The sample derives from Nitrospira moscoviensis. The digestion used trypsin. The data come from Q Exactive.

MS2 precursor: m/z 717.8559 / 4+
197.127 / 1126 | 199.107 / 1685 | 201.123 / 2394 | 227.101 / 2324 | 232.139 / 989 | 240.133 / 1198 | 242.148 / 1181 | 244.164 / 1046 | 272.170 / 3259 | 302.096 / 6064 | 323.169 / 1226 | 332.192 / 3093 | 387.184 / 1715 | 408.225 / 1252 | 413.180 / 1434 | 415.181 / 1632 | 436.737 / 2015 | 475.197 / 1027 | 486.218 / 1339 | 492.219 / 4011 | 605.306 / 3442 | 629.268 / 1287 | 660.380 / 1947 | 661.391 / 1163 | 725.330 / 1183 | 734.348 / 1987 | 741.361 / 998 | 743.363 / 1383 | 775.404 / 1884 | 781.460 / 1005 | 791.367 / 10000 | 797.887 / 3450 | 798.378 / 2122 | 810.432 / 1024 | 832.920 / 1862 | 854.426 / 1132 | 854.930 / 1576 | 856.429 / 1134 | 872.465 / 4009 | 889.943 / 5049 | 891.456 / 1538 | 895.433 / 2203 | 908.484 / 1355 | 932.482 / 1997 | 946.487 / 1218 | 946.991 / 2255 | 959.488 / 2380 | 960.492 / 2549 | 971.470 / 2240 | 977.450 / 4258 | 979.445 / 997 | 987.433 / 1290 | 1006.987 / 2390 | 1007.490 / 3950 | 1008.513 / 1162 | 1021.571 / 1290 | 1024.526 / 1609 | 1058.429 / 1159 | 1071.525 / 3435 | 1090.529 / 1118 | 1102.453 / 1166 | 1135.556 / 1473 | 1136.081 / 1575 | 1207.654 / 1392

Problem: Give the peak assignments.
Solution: 197.127 internal PV, 242.148 b3, 302.096 internal GED, 332.192 y3, 387.184 y7-H2O^2+, 408.225 internal PPVN, 415.181 internal IGED, 475.197 y4-NH3, 486.218 b5, 492.219 y4, 605.306 y5, 734.348 y6, 791.367 y7, 832.920 b15^2+, 856.429 b8, 889.943 b16^2+, 891.456 y15^2+, 895.433 y23^3+, 946.487 b17^2+, 946.991 b17^2+ isotope, 971.470 y16^2+, 977.450 y8, 1006.987 y17^2+, 1007.490 y17^2+ isotope, 1090.529 y9, 1135.556 y19^2+

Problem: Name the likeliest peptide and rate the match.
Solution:
#1 AIGEDLKEAC[+57.0215]QRPPVNLWGELC[+57.0215]GQK | 99%
Further peaks fit a co-eluting peptide: YDHNVC[+57.0215]SLSLSPDGLMLAR (3+), giving 629.268 b5, 660.380 y6, 775.404 y7, 872.465 y8, 959.488 y9